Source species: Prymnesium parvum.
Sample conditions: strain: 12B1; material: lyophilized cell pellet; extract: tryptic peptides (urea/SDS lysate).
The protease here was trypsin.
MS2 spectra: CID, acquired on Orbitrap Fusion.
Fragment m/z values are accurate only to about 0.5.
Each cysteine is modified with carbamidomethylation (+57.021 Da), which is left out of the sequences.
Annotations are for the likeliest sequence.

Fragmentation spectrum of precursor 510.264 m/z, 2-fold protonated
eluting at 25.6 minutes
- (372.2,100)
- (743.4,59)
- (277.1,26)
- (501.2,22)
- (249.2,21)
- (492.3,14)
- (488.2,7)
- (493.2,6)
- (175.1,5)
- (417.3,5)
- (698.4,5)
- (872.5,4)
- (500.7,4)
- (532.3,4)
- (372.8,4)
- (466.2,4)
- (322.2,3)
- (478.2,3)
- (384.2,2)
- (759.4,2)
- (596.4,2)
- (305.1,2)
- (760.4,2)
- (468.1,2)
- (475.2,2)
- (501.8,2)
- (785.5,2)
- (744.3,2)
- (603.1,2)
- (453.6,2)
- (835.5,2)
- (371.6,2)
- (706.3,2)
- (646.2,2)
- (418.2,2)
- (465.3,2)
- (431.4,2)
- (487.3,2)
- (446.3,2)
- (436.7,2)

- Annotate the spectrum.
  175.1 -> y1; 249.2 -> a2; 277.1 -> b2; 372.2 -> y8++; 417.3 -> y4; 418.2 -> y4 M+1; 488.2 -> y5; 501.2 -> p-H2O++; 532.3 -> b5; 743.4 -> y8; 744.3 -> y8 M+1

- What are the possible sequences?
  - IYPSAAGNAR | 0.99

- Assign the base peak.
  The peak at m/z 372.2 comes from y8++, that is, the last 8 residues (PSAAGNAR), charge 2+.

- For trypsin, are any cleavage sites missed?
  None.

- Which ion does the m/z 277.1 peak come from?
  You are looking at b2 at m/z 277.1, which corresponds to the first 2 residues (IY), charge 1+.

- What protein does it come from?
  PH domain-containing protein (AB1Y20_015106, A0AB34JZF2), residues 488 to 497.